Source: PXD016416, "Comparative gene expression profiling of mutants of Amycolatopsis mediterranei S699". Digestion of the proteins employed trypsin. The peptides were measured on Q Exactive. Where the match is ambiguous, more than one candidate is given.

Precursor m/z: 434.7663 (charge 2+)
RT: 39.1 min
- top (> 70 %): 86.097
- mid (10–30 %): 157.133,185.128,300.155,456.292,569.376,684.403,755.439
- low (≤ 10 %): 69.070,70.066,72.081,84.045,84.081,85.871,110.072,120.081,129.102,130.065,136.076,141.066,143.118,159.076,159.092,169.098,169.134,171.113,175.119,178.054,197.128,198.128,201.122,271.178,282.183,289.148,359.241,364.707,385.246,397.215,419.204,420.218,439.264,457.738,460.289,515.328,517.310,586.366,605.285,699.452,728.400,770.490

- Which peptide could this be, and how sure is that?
  IADLPALR (99%)

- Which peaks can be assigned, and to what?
  imm P = 70.066, imm L/I = 86.097, a2 = 157.133, int PA = 169.098, y1 = 175.119, b2 = 185.128, y2-NH3 = 271.178, int LPA = 282.183, b3 = 300.155, y3 = 359.241, y4-NH3 = 439.264, y4 = 456.292, y5 = 569.376, y6 = 684.403, y7 = 755.439
Further peaks fit a co-eluting peptide: VALAGLVAR (2+, m/z 435.28): b2 = 171.113, y5 = 515.328, y6 = 586.366, y7 = 699.452, y8 = 770.490